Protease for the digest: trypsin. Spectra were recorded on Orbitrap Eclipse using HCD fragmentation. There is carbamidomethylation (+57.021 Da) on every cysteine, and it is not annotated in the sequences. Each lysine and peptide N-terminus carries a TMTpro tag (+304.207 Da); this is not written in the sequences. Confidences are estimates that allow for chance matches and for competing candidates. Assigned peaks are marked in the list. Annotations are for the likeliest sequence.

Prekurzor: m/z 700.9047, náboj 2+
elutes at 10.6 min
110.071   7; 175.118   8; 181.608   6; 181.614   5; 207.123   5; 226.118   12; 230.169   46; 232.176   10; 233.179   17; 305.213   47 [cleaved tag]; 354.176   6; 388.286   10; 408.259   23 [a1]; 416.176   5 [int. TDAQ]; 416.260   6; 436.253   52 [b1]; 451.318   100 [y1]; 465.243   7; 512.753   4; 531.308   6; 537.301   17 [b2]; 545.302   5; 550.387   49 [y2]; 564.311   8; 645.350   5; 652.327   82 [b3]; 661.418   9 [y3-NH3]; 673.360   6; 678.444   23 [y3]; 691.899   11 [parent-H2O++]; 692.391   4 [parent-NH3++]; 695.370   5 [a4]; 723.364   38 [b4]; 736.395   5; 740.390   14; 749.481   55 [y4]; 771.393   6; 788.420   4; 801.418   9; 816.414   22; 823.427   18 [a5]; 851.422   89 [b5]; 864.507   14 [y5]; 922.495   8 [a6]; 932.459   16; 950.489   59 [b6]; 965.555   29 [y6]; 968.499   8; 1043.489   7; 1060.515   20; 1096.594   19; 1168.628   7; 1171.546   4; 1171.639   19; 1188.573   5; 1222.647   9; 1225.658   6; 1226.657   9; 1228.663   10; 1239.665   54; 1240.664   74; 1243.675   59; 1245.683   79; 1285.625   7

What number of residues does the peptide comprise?
It contains 7 residues.

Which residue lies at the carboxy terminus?
Lysine, K.

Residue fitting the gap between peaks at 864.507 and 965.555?
The gap comes to 101.048. The residue that fits is threonine (T), residue mass 101.048.

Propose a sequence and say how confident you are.
MTDAQVK
Assignment confidence: very strong, 99%

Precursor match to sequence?
Compared with the calculated m/z (700.9068), the error amounts to -3.0 ppm.

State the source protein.
T-cell leukemia homeobox protein 1 (TLX1, P31314), residues 240 to 246; number of other genes with the same peptide: 2.